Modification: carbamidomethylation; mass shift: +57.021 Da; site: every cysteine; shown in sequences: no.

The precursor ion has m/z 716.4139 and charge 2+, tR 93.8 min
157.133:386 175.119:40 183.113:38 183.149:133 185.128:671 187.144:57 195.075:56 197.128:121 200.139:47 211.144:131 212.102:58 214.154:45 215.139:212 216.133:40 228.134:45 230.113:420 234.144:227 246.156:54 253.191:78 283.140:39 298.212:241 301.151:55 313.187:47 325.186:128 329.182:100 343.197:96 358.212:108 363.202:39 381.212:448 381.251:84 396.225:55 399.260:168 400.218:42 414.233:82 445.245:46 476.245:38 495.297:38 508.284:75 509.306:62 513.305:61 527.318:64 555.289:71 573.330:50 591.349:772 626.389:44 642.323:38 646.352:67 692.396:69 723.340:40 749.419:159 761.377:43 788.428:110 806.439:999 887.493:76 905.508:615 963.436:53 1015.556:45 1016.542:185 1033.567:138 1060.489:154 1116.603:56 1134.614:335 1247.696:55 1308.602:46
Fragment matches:
157.133: a2
183.149: internal PI-CO
185.128: b2
187.144: internal IT-CO
197.128: internal IT-H2O
200.139: internal QV-CO
211.144: internal PI
212.102: internal TQ-H2O
215.139: internal IT
216.133: y2-H2O
228.134: internal QV
230.113: internal TQ
234.144: y2
298.212: b3
325.186: internal ITQ-H2O
329.182: internal TQV
343.197: internal ITQ
358.212: internal PIF
363.202: y3-H2O
381.212: y3
381.251: b4-H2O
399.260: b4
445.245: internal PIFS
508.284: y10-H2O 2+
509.306: b5-H2O
527.318: b5
591.349: y5
626.389: b6
692.396: y6
749.419: y7
788.428: y8-H2O
806.439: y8
887.493: y9-H2O
905.508: y9
1015.556: y10-H2O
1016.542: y10-NH3
1033.567: y10
1116.603: y11-H2O
1134.614: y11
1247.696: y12
Possible peptides: {"ALITQVGGTPIFSK": 0.99}
Matched intensity: 86%
Backbone bonds with an ion: 10 of 13
Protein match: Oligopeptide/dipeptide uptake family ABC transporter, periplasmic substrate-binding protein (yejA, Q5LMM6)
Residues: 214-227
Organism: Ruegeria pomeroyi
Precursor neutral mass: 1430.813 Da
Order taken from the database: A1-L2, P10-I11, S13-K14
Likely also present: QIALANQVFTPSDDAVTEAR (3+, m/z 716.03): y1 175.119, y2 246.156, b3 313.187, y4 476.245, y6 646.352, y7 761.377, y9 963.436, y10 1060.489, y12 1308.602

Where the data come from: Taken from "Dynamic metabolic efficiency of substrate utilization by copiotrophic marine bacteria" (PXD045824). Organisms in this study: Alteromonas macleodii and Ruegeria pomeroyi DSS-3. Conditions of this sample: strain: DSS-3; material: cells; medium: glucose + acetate. Peptides were generated by digestion with trypsin. The instrument used was Orbitrap Fusion.